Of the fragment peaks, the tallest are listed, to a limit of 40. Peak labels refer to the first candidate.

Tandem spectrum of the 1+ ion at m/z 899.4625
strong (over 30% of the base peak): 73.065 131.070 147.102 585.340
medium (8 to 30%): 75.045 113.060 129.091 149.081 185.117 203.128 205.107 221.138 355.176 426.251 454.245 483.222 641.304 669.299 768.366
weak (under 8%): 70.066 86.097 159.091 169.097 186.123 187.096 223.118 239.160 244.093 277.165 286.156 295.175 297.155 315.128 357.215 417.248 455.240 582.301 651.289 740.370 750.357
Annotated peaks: imm(P) (70.066), imm(L/I) (86.097), imm(W) (159.091), b3 (244.093), int GAPA (297.155), b4 (315.128), int PAW (355.176), y3 (417.248), int PAWV (454.245), b6 (483.222), y5 (585.340), a7 (641.304), b7-H2O (651.289), b7 (669.299), a8 (740.370), b8-H2O (750.357), b8 (768.366)
Potential peptides:
  GEGAPAWVL, probability 99%
Modifications: none | Monoisotopic mass: 898.4549 Da | Precursor error: +0.4 ppm | Intensity explained: 34% | Bonds covered: 5 of 8 | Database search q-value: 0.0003 | From protein: Gasdermin-D (GSDMD, P57764) | Protein positions: 433-441 | Neutral mass: 898.455 Da | Order not shown by the fragments: G1-G3, P5-A6

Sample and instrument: The biological source of the sample is Homo sapiens. Sample details: strain: HMy2.C1R transfected with HLA-B*40:02; material: B lymphoblastoid cells; extract: HLA class I-bound peptides (W6/32 immunoaffinity, acid elution). No protease was added before measurement. The mass spectrometer used was Q Exactive, with HCD as the fragmentation method.